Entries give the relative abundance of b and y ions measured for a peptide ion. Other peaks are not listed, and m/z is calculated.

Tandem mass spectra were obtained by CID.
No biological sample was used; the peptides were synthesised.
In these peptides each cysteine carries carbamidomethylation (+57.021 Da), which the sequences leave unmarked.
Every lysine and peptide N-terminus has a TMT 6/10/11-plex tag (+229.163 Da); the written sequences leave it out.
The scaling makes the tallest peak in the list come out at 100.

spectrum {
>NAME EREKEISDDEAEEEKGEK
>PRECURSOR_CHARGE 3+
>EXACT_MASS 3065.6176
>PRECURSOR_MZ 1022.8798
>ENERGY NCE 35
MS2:
359.213=6 "b1"
376.276=23 "y1"
460.302=18 "y4^2"
501.311=3 "b4^2"
505.318=5 "y2"
515.314=6 "b2"
524.824=15 "y5^2"
562.340=12 "y3"
565.832=18 "b5^2"
589.345=16 "y6^2"
622.374=6 "b6^2"
644.357=13 "b3"
653.866=5 "y7^2"
665.890=3 "b7^2"
689.385=28 "y8^2"
723.404=97 "b8^2"
753.906=60 "y9^2"
780.917=100 "b9^2"
811.420=51 "y10^2"
845.438=23 "b10^2"
868.933=6 "y11^2"
880.957=8 "b11^2"
912.449=11 "y12^2"
919.598=30 "y4"
945.478=35 "b12^2"
968.991=25 "y13^2"
1001.614=9 "b4"
1010.000=6 "b13^2"
1048.640=14 "y5"
1074.521=19 "b14^2"
1130.657=14 "b5"
1177.683=17 "y6"
1212.141=9 "y15^2"
1243.741=5 "b6"
1253.150=18 "b15^2"
1276.663=5 "y16^2"
1281.661=7 "b16^2"
1306.725=13 "y7"
1330.773=3 "b7"
1346.182=35 "b17^2"
1354.713=11 "y17^2"
1377.763=14 "y8"
1445.800=50 "b8"
1506.805=24 "y9"
1560.827=31 "b9"
1621.832=24 "y10"
1689.870=4 "b10"
1760.907=3 "b11"
1889.949=9 "b12"
1936.975=2 "y13"
}

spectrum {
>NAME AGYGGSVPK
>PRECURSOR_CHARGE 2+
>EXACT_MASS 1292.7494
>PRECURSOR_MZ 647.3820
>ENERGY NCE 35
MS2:
301.207=9 "b1"
330.218=1 "y4^2"
358.229=8 "b2"
376.276=9 "y1"
473.328=100 "y2"
521.292=16 "b3"
572.397=7 "y3"
578.314=8 "b4"
635.335=6 "b5"
659.429=3 "y4"
716.450=8 "y5"
722.367=29 "b6"
773.472=22 "y6"
821.435=49 "b7"
918.488=1 "b8"
936.535=8 "y7"
993.557=14 "y8"
}

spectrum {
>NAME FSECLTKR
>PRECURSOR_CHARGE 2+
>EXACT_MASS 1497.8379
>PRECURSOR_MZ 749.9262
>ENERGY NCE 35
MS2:
377.239=50 "b1"
453.773=39 "y5^2"
464.271=18 "b2"
518.295=7 "y6^2"
532.377=14 "y2"
561.811=18 "y7^2"
593.313=89 "b3"
633.424=18 "y3"
662.870=93 "b7^2"
753.344=7 "b4"
866.428=21 "b5"
906.539=100 "y5"
967.476=21 "b6"
1035.582=25 "y6"
1122.614=100 "y7"
1324.734=71 "b7"
}

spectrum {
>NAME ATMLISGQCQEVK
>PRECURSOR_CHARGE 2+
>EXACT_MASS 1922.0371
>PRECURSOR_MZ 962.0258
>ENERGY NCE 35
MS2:
301.207=3 "b1"
376.276=24 "y1"
402.255=10 "b2"
475.344=21 "y2"
533.295=41 "b3"
604.387=10 "y3"
646.380=76 "b4"
732.445=17 "y4"
759.464=66 "b5"
761.402=10 "y11^2"
811.926=31 "y12^2"
846.496=34 "b6"
892.476=31 "y5"
903.517=14 "b7"
1020.535=10 "y6"
1031.576=17 "b8"
1077.556=34 "y7"
1164.588=100 "y8"
1191.606=7 "b9"
1277.672=34 "y9"
1319.665=10 "b10"
1390.756=17 "y10"
1448.708=21 "b11"
1521.797=3 "y11"
1547.776=21 "b12"
1622.844=14 "y12"
}

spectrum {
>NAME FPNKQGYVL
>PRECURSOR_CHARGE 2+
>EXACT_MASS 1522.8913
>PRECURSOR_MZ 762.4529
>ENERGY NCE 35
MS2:
377.239=23 "b1"
451.255=1 "y4"
473.300=4 "b4^2"
537.329=11 "b5^2"
565.840=16 "b6^2"
574.337=6 "y8^2"
588.334=2 "b3"
647.371=100 "b7^2"
696.906=66 "b8^2"
936.572=3 "y6"
945.592=2 "b4"
1050.615=2 "y7"
1130.672=3 "b6"
1147.667=56 "y8"
1293.736=1 "b7"
}